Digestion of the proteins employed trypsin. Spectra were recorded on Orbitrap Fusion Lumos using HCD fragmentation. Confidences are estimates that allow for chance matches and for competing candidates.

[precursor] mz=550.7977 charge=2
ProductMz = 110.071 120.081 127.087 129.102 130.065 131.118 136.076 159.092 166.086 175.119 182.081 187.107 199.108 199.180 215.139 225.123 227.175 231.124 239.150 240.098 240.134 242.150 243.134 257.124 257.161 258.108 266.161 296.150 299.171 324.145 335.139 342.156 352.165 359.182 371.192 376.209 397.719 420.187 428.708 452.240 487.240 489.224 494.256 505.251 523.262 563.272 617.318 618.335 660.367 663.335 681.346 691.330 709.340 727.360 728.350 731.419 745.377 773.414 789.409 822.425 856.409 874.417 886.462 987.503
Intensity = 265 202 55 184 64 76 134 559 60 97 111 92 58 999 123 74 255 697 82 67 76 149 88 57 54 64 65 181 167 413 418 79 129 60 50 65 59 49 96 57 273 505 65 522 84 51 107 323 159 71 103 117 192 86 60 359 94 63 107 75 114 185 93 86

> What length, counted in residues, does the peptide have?
A total of 8 residues.

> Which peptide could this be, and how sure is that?
#1 LLEQKHWF 99%

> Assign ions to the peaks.
110.07 [Imm-H], 120.08 [Imm-F], 159.09 [Imm-W], 166.09 [y1], 199.18 [a2], 227.18 [b2], 352.17 [y2], 371.19 [LEQ internal], 428.71 [y6-H2O^2], 452.24 [KHW internal], 489.22 [y3], 494.26 [y7^2], 523.26 [EQKH internal], 617.32 [y4], 728.35 [y5-NH3], 731.42 [b6-H2O], 745.38 [y5], 856.41 [y6-H2O], 874.42 [y6], 987.50 [y7]

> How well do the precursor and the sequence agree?
The calculated value is m/z 550.7980, and the resulting error is -0.6 ppm.

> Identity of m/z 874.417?
The signal at m/z 874.417 corresponds to y6, namely the last 6 residues (EQKHWF), charge 1+.

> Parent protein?
Tyrosinase copper-binding domain-containing protein (O3P69_015331, A0AAW0T4M2), residues 117 to 124 (shared; other genes: 5).